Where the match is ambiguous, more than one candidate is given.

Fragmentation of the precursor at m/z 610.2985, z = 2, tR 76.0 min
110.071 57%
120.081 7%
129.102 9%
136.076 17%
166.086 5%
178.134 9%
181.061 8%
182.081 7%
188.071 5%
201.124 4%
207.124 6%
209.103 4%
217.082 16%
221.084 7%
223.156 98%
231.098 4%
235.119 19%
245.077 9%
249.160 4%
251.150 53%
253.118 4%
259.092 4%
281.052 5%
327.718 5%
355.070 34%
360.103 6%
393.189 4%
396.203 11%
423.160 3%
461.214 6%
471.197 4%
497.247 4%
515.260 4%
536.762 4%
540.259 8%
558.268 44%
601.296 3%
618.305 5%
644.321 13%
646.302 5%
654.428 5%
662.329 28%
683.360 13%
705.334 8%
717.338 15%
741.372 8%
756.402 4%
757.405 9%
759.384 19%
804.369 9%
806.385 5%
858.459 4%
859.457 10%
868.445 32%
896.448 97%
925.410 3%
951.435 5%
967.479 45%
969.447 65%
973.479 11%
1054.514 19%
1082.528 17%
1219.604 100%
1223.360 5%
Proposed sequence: HIYTFPHASF
Confidence: 99%
Calculated mass: 1218.5822 Da | Precursor mass error: +0.2 ppm | Matched intensity: 67% | Backbone bonds with an ion: 9 of 9 | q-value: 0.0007 | Source protein: Butyrophilin subfamily 3 member A3 (BTN3A3, O00478) | Position in protein: 482-491 | Organism: Homo sapiens | Measured neutral mass: 1218.582 Da
Ion assignments: imm(H) 110.07 | imm(F) 120.08 | imm(Y) 136.08 | y1 166.09 | internal-PH-CO 207.12 | internal-HA 209.10 | a2 223.16 | internal-PH 235.12 | b2 251.15 | y2 253.12 | internal-PHAS 393.19 | b3-H2O 396.20 | y4 461.21 | b4-H2O 497.25 | b4 515.26 | y5-H2O 540.26 | y5 558.27 | p-H2O^2+ 601.30 | b5-H2O 644.32 | b5 662.33 | y6 705.33 | b6-H2O 741.37 | b6 759.38 | y7 806.39 | a7 868.45 | b7 896.45 | y8-H2O 951.44 | b8 967.48 | y8 969.45 | b9 1054.51 | y9 1082.53

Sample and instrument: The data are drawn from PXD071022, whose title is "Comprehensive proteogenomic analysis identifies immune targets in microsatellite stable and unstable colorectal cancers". The biological source of the sample is Homo sapiens. Experimental condition: material: primary tumor tissue (large intestine); clinical group: colorectal adenocarcinoma; extract: HLA class I peptides (W6/32 immunoprecipitation). The analysis was done without digesting the sample with a protease. The instrument was Orbitrap Ascend.